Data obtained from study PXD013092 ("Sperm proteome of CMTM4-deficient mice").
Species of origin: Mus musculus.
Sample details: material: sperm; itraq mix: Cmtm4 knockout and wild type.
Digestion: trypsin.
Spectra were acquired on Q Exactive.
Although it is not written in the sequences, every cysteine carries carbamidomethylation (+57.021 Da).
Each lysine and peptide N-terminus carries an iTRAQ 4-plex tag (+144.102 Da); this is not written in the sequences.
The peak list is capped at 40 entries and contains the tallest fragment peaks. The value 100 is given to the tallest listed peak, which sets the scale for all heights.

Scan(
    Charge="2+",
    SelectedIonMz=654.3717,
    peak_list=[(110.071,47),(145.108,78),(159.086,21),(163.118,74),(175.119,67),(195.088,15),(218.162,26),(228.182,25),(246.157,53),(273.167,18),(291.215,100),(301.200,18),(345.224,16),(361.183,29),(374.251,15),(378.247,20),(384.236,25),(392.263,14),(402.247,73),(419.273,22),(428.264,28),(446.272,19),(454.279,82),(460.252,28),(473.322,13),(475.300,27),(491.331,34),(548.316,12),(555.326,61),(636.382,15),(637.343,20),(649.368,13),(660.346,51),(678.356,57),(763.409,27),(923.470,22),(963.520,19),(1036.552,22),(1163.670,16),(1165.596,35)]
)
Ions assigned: y1 at 291.215; y2 at 419.273; y3 at 548.316; y4 at 649.368; y5 at 763.409; y7 at 963.520; b1 at 246.157; b2 at 345.224; b3 at 446.272; y2-17 at 402.247; b3-18 at 428.264; a1 at 218.162; cleaved tag at 145.108
Candidates: {"TVTVNTEQK": 0.99}
Modifications: only the fixed ones
Formula: C50[13C]6H98N14[15N]2O19
Calculated monoisotopic mass: 1306.7336 Da
Error: -3.6 ppm
Cleavages seen: 8 of 8
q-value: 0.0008
Neutral mass: 1306.729 Da
Residues whose order the peaks leave open: none